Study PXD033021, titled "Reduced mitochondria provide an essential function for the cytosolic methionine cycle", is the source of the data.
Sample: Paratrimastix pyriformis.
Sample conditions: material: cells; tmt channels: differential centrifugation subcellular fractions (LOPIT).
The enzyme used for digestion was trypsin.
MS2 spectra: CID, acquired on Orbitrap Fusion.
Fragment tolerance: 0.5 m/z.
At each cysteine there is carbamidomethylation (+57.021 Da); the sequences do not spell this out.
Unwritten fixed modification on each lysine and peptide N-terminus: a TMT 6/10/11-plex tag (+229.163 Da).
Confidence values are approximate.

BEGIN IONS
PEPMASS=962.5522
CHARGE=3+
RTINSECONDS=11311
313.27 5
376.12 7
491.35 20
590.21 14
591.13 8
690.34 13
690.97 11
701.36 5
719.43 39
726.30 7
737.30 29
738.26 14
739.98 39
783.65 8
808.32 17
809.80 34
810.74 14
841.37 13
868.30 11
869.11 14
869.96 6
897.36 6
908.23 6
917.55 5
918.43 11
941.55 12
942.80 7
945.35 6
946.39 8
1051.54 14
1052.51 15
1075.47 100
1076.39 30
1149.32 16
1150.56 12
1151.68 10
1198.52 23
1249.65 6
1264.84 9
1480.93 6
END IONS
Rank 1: GSILGLGNPLLDVSAVVDQAFVDK [0.90]
Modified residues: only the fixed ones; Calculated monoisotopic mass: 2884.6316 Da; Bonds covered: 12 of 23; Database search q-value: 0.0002; Source protein: Adenosine kinase (PAPYR_5694, A0ABQ8UGW6); Location: 8-31; Taxon: Paratrimastix pyriformis; Precursor neutral mass: 2884.635 Da
Peak labels:
- 1075.47: b20(2+)
- 719.43: y4-18
- 739.98: b13(2+)
- 809.80: b15-18(2+)
- 737.30: y4
- 1198.52: b22(2+)
- 491.35: y2
- 808.32: y5
- 738.26: y4 iso1
- 1051.54: y7
- 590.21: y3
- 690.34: b12(2+)
- 941.55: b8
- 868.30: y14(2+) or b16(2+)
- 918.43: y6-18 or b17(2+)
- 1264.84: b11
- 783.65: b14(2+)
- 376.12: y1
- 1249.65: y9